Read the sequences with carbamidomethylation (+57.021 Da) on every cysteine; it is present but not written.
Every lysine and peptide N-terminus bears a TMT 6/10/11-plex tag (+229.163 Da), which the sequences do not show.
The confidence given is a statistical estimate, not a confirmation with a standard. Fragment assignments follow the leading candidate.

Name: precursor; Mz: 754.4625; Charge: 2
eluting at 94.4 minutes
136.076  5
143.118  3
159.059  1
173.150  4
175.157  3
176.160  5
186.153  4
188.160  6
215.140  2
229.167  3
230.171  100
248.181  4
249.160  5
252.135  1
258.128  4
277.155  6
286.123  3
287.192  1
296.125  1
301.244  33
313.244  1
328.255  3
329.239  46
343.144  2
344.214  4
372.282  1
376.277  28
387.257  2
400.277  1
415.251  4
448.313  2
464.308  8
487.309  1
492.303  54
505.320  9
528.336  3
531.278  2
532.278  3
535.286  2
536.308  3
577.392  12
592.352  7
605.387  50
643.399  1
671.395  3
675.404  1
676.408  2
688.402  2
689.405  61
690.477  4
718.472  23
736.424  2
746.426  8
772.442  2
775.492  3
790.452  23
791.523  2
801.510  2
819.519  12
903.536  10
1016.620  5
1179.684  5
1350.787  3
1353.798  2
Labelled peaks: immonium Y (136.076) | internal IT (215.140) | whole tag (230.171) | internal YL-CO (249.160) | internal YL (277.155) | a1+ (301.244) | b1+ (329.239) | y1+ (376.277) | a2+ (464.308) | y2-H2O+ (487.309) | b2+ (492.303) | y2+ (505.320) | a3+ (577.392) | y3+ (592.352) | b3+ (605.387) | y4-H2O+ (671.395) | y4+ (689.405) | a4+ (690.477) | b4+ (718.472) | y5-H2O+ (772.442) | y5+ (790.452) | a5+ (791.523) | b5-H2O+ (801.510) | b5+ (819.519) | y6+ (903.536) | y7+ (1016.620) | y8+ (1179.684)
Suggested sequence: VYLITPSEK
Est. probability: 0.99
Formula: C65[13C]8H120N12[15N]2O19
Error: +2.7 ppm
Intensity explained: 83%
Protein's organism: Mus musculus
Measured neutral mass: 1506.910 Da
Residues the ladder does not order: none

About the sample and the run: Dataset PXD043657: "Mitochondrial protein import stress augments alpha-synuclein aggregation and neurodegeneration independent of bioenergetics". The biological source of the sample is Mus musculus. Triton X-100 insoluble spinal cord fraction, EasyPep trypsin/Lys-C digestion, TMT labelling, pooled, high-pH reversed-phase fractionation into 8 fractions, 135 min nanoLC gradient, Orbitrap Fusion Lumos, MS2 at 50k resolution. Conditions of this sample: material: spinal cord, Triton X-100 insoluble fraction; extract: 0.5% Triton X-100 insoluble fraction. Digested with trypsin. Instrument: Orbitrap Fusion Lumos.